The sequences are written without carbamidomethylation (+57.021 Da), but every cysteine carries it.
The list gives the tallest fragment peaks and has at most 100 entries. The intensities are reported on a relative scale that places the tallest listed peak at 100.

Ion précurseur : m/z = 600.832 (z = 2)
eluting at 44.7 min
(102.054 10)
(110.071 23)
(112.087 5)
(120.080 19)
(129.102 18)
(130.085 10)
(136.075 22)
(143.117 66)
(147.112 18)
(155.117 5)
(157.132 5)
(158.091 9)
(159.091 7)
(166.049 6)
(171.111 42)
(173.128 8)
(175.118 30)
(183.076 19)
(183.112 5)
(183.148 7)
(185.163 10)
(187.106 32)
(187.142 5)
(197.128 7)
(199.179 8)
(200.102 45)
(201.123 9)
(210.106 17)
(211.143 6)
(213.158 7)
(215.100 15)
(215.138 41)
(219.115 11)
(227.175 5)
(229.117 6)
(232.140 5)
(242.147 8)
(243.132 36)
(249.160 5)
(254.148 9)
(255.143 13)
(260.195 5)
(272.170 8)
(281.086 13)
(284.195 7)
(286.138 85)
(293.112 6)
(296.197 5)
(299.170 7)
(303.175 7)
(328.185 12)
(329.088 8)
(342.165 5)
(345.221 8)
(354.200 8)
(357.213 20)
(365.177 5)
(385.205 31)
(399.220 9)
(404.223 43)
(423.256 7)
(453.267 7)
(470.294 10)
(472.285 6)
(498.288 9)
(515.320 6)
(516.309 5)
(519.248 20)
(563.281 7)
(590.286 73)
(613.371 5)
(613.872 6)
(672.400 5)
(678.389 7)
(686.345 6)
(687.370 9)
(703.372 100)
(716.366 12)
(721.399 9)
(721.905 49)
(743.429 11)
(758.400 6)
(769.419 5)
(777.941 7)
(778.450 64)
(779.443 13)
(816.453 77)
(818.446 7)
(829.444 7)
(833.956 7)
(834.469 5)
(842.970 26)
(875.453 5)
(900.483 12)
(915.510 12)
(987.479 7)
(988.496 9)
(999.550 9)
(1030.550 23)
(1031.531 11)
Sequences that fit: {"GIDVLLADTAGR": 0.50, "GIDVLIADTAGR": 0.50}
Matched peaks, assuming the first:
| m/z | ion |
|---|---|
| 112.087 | Imm-R-17 |
| 143.117 | a2 |
| 158.091 | y1-17 |
| 171.111 | b2 |
| 175.118 | y1 |
| 185.163 | VL-28 internal |
| 187.106 | DV-28 internal |
| 199.179 | LL-28 internal |
| 201.123 | ID-28 internal |
| 213.158 | VL internal |
| 215.100 | DV internal |
| 227.175 | LL internal |
| 229.117 | ID internal |
| 232.140 | y2 |
| 286.138 | b3 |
| 303.175 | y3 |
| 328.185 | IDV internal |
| 357.213 | a4 |
| 385.205 | b4 |
| 404.223 | y4 |
| 470.294 | a5 |
| 498.288 | b5 |
| 519.248 | y5 |
| 590.286 | y6 |
| 686.345 | y7-17 |
| 703.372 | y7 |
| 816.453 | y8 |
| 915.510 | y9 |
| 1030.550 | y10 |

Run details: The proteins underwent trypsin digestion. MS/MS acquired on Q Exactive HF-X.